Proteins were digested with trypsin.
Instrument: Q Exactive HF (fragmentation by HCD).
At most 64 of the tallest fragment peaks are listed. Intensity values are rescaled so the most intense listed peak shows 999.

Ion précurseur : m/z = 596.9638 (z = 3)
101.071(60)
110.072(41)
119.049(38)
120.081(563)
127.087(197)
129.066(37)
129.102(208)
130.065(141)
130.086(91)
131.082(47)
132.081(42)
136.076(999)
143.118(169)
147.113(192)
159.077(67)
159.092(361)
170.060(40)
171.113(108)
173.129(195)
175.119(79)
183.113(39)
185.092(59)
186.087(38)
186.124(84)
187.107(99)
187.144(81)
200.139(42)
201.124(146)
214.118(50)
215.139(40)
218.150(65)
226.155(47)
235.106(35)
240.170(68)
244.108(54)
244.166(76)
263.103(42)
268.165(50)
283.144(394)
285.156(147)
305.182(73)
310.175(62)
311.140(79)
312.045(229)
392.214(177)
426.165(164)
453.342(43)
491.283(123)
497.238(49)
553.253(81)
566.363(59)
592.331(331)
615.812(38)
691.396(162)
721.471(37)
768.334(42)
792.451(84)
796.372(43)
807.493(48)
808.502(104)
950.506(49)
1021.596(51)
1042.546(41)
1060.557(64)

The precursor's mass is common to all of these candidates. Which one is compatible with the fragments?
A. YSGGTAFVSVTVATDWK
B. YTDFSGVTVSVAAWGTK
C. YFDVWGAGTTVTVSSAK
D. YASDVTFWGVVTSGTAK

Candidate C: YFDVWGAGTTVTVSSAK. The counts of b and y ions that match are 1 for A, 2 for B, 12 for C and 3 for D.

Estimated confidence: 99%
Peak labels: 136.08 is immonium Y, 120.08 is immonium F, 283.14 is a2+, 159.09 is immonium W, 592.33 is y6+, 129.10 is y1-H2O+, 147.11 is y1+, 392.21 is y4+, 426.17 is b3+, 691.40 is y7+, 201.12 is y2-NH3+, 491.28 is y5+, 187.11 is int. VS, 130.09 is y1-NH3+, 792.45 is y8+, 311.14 is b2+, 305.18 is y3+, 159.08 is int. GT, 218.15 is y2+, 1060.56 is y12-H2O+, 101.07 is int. GA-CO, 244.11 is int. WG, 950.51 is y10+, 131.08 is int. GT-CO, 263.10 is int. FD, 200.14 is y2-H2O+, 768.33 is b6+, 186.09 is int. GAG, 129.07 is int. GA, 235.11 is int. FD-CO